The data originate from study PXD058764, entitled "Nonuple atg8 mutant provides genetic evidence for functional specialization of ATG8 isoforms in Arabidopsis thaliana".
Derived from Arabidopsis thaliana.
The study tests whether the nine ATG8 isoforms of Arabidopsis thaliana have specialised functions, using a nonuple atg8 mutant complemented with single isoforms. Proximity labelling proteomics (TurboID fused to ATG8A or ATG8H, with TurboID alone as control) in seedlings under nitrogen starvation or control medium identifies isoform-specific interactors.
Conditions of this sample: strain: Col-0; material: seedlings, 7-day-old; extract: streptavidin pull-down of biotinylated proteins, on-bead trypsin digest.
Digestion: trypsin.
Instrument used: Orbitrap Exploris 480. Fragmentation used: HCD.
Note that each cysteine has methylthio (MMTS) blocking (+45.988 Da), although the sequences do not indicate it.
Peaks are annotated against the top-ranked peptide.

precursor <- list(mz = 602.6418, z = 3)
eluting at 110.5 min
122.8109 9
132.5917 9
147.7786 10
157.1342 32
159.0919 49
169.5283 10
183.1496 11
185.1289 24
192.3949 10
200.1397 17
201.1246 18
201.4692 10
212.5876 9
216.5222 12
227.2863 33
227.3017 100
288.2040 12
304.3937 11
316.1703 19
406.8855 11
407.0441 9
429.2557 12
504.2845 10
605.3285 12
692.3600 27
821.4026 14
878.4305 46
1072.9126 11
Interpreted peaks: y2+ +LR = 288.2040, y4+ +SE = 504.2845, y5+ +T = 605.3285, y6+ +S = 692.3600, y7+ +E = 821.4026, y8+ +G = 878.4305, b2+ +AL = 185.1289, b3+ +M = 316.1703, b4+ +L = 429.2557, a2+ = 157.1342, imm W = 159.0919
Likeliest peptide: ALMLIEAWGESTSELR (very high, 99%)
Calculated monoisotopic mass: 1804.9029 Da
Error: +0.4 ppm
Matched intensity: 46%
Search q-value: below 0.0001
Residues whose order the peaks leave open: A1-L2, I5-W8, S13-E14, L15-R16